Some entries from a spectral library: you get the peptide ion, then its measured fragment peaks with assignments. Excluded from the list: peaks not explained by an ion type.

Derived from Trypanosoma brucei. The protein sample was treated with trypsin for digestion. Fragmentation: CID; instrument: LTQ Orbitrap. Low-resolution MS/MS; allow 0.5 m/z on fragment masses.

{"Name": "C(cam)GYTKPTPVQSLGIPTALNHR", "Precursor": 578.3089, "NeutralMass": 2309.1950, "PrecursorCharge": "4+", "x": [381.14, 404.88, 426.36, 482.30, 539.36, 546.68, 645.20, 654.02, 667.23, 695.71, 808.44, 851.28], "rel": [125, 1000, 114, 115, 130, 165, 393, 228, 100, 142, 598, 238], "ion": ["b3", "b7 2+ or y7 2+", "y3", "b4", "y4", "y10 2+", "y12-H2O 2+", "y12 2+", "b12 2+", "b13 2+", "y7 or b7", "y16 2+ or b16 2+"]}
Assignment confidence: 0.99

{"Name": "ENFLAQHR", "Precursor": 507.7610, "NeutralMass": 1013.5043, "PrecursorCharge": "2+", "x": [175.00, 312.17, 391.14, 440.33, 486.16, 498.75, 624.55, 771.58, 772.41, 840.40], "rel": [35, 40, 42, 40, 44, 1000, 56, 36, 13, 20], "ion": ["y1", "y2", "b3", "y3", "b4-H2O", "parent-H2O 2+", "y5", "y6", "y6 M+1", "b7"]}
Assignment confidence: 0.98